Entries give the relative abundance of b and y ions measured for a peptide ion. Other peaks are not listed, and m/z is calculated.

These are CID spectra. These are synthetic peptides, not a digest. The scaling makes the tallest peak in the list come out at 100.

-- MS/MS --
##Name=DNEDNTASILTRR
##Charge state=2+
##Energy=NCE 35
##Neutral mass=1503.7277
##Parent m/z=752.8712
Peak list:
[230.077,1] b2
[331.220,1] y2
[359.120,1] b3
[373.238,1] y6^2
[408.756,1] y7^2
[432.268,1] y3
[459.280,1] y8^2
[474.147,1] b4
[516.301,52] y9^2
[545.352,1] y4
[573.815,12] y10^2
[588.190,1] b5
[638.336,2] y11^2
[658.436,1] y5
[665.815,1] b12^2
[689.237,1] b6
[695.358,100] y12^2
[760.274,1] b7
[816.505,1] y7
[847.306,1] b8
[917.553,1] y8
[960.391,1] b9
[1031.596,1] y9
[1073.475,1] b10
[1146.623,1] y10
[1174.522,1] b11
[1275.665,1] y11
[1330.623,3] b12

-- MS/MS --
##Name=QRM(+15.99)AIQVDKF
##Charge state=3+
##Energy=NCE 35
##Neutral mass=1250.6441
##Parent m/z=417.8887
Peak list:
[143.087,1] b2^2
[166.086,15] y1
[205.108,1] y3^2
[216.605,4] b3^2
[252.123,9] b4^2
[254.642,5] y4^2
[308.665,84] b5^2
[318.671,18] y5^2
[372.695,66] b6^2
[375.213,5] y6^2
[409.208,32] y3
[410.732,1] y7^2
[422.229,1] b7^2
[432.202,3] b3
[479.742,3] b8^2
[484.250,1] y8^2
[503.239,27] b4
[508.277,72] y4
[543.790,27] b9^2
[562.300,2] y9^2
[616.324,18] b5
[636.335,100] y5
[744.382,2] b6
[749.419,1] y6
[820.456,1] y7
[843.451,1] b7
[958.477,1] b8
[967.492,1] y8

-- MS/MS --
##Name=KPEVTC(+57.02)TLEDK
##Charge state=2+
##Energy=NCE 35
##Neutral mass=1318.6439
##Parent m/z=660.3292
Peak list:
[226.155,21] b2
[262.140,34] y2
[278.160,1] b5^2
[303.161,1] y5^2
[355.198,5] b3
[358.176,1] b6^2
[383.176,1] y6^2
[391.182,8] y3
[408.700,1] b7^2
[433.700,1] y7^2
[454.266,12] b4
[465.242,1] b8^2
[483.234,1] y8^2
[504.266,8] y4
[529.763,1] b9^2
[547.755,1] y9^2
[555.314,4] b5
[587.276,9] b10^2
[596.282,100] y10^2
[605.314,11] y5
[715.344,4] b6
[765.345,13] y6
[816.392,8] b7
[866.392,46] y7
[929.476,19] b8
[965.461,45] y8
[1058.519,56] b9
[1094.503,60] y9
[1173.546,36] b10
[1191.556,85] y10

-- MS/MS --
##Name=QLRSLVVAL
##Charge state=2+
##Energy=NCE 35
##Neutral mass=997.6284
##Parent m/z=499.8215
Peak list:
[203.139,20] y2
[242.150,1] b2
[243.145,1] b4^2
[302.207,10] y3
[349.221,1] b6^2
[398.756,20] b7^2
[401.276,1] y4
[434.274,100] b8^2
[435.792,1] y8^2
[485.283,1] b4
[514.360,1] y5
[598.367,1] b5
[601.392,1] y6
[697.436,18] b6
[757.493,1] y7
[796.504,32] b7
[867.541,7] b8

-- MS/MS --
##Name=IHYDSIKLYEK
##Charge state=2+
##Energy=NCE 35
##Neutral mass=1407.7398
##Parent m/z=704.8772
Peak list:
[251.150,25] b2
[276.155,3] y2
[340.703,1] y5^2
[365.182,1] b6^2
[397.245,1] y6^2
[414.214,11] b3
[429.229,1] b7^2
[439.219,7] y3
[498.274,2] y8^2
[529.241,8] b4
[552.303,9] y4
[567.303,1] b9^2
[579.806,9] y9^2
[616.273,6] b5
[631.824,6] b10^2
[648.335,47] y10^2
[680.398,8] y5
[729.357,7] b6
[793.482,3] y6
[857.452,4] b7
[880.514,14] y7
[970.536,7] b8
[995.541,23] y8
[1133.599,8] b9
[1158.604,100] y9
[1262.642,10] b10